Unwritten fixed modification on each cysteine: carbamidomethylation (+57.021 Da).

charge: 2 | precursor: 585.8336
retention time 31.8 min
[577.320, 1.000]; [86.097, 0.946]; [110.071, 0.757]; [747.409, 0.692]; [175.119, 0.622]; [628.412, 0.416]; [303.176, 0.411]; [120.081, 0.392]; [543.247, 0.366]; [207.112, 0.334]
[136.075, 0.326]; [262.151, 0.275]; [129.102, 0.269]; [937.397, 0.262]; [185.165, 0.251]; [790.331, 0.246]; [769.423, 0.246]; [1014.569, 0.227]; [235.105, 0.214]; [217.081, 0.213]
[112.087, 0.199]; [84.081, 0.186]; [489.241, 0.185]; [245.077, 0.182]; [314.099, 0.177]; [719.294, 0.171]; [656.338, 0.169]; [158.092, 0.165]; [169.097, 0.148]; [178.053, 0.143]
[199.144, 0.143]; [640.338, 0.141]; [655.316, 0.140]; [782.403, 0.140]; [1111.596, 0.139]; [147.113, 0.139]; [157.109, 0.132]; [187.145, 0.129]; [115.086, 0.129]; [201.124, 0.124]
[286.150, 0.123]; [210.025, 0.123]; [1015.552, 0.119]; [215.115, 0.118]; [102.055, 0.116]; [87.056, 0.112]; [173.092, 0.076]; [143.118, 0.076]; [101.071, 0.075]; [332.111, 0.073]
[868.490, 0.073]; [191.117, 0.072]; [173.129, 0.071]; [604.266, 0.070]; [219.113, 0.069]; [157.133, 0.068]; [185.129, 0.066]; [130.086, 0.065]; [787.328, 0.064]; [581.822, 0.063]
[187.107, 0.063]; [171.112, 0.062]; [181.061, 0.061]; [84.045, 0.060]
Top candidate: RAAEDLIVAGR (0.99)
PTMs: none
Elemental formula: C49H87N17O16
Error: +0.8 ppm
Protein match: Pseudouridine synthase (RAM_30800, A0A9R0P1Q4)
Residues: 25-35
Precursor neutral mass: 1169.653 Da
Order not shown by the fragments: A2-D5, A9-G10
Peak labels: {"577.320": "p-NH3++", "86.097": "immonium L/I", "175.119": "y1", "628.412": "y6", "303.176": "y3", "543.247": "b5", "769.423": "b7", "1014.569": "y10", "112.087": "immonium R-NH3", "656.338": "b6", "158.092": "y1-NH3", "157.109": "y1-H2O", "286.150": "y3-NH3", "215.115": "y2-NH3", "102.055": "immonium E", "868.490": "b8", "84.045": "immonium E-H2O"}
Probable second peptide in the scan: YAFADDADGAR, charge 2, m/z 586.25; its peaks: y5 489.241, y6 604.266, y7 719.294, y8 790.331, y9 937.397

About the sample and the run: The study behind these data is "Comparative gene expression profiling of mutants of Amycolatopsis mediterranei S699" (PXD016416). This one is from Amycolatopsis mediterranei S699. Recorded for this sample: material: cells. Protease: trypsin. Acquired on Q Exactive.